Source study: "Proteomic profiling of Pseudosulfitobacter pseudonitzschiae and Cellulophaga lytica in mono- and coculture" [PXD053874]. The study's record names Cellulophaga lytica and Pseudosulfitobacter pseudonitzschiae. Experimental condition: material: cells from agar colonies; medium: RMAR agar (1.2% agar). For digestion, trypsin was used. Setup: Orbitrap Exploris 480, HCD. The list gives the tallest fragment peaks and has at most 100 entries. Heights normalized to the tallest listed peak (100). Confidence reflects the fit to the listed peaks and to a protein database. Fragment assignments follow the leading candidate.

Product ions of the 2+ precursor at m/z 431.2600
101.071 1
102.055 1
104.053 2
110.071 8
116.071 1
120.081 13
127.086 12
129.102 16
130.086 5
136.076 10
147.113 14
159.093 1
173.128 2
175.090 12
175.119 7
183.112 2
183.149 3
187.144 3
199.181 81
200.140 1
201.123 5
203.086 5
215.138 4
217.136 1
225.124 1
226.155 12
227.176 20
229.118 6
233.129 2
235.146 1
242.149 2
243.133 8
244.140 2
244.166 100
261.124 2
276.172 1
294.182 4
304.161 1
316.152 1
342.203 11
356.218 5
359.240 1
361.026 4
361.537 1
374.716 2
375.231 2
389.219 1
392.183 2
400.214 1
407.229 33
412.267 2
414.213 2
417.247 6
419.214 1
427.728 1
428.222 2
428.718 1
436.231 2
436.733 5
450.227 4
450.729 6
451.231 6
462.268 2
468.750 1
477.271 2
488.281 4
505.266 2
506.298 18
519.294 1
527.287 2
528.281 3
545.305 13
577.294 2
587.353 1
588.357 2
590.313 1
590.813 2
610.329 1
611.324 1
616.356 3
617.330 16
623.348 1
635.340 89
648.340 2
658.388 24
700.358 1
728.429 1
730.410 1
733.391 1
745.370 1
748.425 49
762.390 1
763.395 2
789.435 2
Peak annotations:
- 147.113: y1 +K
- 244.166: y2 +P
- 407.229: y3 +Y
- 506.298: y4 +V
- 635.340: y5 +E
- 748.425: y6 +L
- 374.716: y6^2+
- 227.176: b2 +LL
- 356.218: b3 +E
- 129.102: y1-H2O
- 130.086: y1-NH3
- 226.155: y2-H2O
- 389.219: y3-H2O
- 617.330: y5-H2O
- 730.410: y6-H2O
- 199.181: a2
- 201.123: internal-EV-CO
- 215.138: internal-LE-CO
- 225.124: internal-LE-H2O
- 229.118: internal-EV
- 233.129: internal-YP-CO
- 243.133: internal-LE
- 261.124: internal-YP
- 342.203: internal-LEV
- 392.183: internal-EVY
- 505.266: internal-LEVY
- 102.055: imm E
- 136.076: imm Y
Proposed peptide: LLEVYPK (confidence 99%)
Modifications: none; Calculated mass: 860.5008 Da; Error: +5.4 ppm; Bond coverage: 6 of 6; Source protein: 2-nitropropane dioxygenase NPD (Celly_1059, F0RET3); Location: 318-324; Taxon: Cellulophaga lytica